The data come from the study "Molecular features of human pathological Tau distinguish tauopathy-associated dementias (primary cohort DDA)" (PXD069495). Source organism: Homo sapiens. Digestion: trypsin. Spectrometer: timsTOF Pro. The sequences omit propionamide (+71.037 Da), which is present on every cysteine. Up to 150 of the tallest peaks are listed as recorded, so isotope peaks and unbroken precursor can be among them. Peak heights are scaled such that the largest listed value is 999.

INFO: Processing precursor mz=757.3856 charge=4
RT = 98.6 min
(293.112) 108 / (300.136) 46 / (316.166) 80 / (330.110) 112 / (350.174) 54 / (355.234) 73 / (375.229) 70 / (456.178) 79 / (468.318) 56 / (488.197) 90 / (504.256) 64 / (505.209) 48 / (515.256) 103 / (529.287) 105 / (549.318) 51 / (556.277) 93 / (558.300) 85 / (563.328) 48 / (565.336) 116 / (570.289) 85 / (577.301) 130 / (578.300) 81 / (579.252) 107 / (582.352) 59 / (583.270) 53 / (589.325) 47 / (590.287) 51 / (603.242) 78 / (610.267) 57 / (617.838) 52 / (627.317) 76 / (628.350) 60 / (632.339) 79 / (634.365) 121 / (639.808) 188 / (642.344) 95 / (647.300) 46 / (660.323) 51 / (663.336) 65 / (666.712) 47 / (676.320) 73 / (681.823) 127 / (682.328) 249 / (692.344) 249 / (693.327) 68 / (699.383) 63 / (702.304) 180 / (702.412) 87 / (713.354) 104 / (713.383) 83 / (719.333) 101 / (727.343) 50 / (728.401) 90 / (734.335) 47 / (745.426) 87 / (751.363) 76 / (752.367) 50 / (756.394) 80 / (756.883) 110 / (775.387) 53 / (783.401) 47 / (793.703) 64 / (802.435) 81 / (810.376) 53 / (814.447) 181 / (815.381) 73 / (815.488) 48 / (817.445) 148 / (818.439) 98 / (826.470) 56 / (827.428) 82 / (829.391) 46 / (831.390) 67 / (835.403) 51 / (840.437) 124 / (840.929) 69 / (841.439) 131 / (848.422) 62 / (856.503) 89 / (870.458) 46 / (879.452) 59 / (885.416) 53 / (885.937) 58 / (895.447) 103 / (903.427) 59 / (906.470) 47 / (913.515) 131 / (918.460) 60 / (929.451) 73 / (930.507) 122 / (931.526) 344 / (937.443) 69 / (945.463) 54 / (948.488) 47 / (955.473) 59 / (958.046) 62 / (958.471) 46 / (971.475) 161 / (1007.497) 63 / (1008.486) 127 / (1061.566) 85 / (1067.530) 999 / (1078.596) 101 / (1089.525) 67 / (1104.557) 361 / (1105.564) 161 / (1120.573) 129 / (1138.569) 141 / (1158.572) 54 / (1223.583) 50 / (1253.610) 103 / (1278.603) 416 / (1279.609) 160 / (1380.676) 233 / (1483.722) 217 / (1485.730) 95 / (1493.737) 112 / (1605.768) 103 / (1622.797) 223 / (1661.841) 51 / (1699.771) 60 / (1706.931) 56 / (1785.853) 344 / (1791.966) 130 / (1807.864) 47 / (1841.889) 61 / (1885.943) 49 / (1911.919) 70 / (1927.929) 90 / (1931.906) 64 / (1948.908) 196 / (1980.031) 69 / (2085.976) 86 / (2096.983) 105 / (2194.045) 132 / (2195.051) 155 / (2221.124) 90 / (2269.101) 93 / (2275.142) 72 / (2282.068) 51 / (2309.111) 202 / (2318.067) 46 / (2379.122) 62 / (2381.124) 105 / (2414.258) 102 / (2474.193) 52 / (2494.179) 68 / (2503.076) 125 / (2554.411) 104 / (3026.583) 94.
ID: LGLALNYSVFYYEIQNAPEQACHLAK
Probability: 0.99
Mods: only the fixed ones
Calculated mass: 3025.5008 Da
Precursor mass error: +4.1 ppm
Share of listed intensity explained: 32%
Backbone bonds with an ion: 15 of 25
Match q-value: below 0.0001
Precursor neutral mass: 3025.513 Da
Ions assigned: {"350.17": "int(YSV)", "355.23": "b4+", "456.18": "int(YYE)", "468.32": "b5+", "565.34": "b6-NH3+", "582.35": "b6+", "603.24": "int(FYYE)", "642.34": "y5+", "681.82": "y12-H2O++", "682.33": "y12-NH3++", "713.38": "y6+", "728.40": "b7-NH3+", "745.43": "b7+", "814.45": "b8-H2O+", "841.44": "y7+", "913.52": "b9-H2O+", "931.53": "b9+", "1061.57": "b10-NH3+", "1067.53": "y9+", "1078.60": "b10+", "1089.53": "y18-NH3++", "1120.57": "y10-H2O+", "1138.57": "y10+", "1380.68": "y12+", "1493.74": "y13+", "1605.77": "y14-NH3+", "1622.80": "y14+", "1785.85": "y15+", "1931.91": "y16-NH3+", "1948.91": "y16+", "2282.07": "y19+"}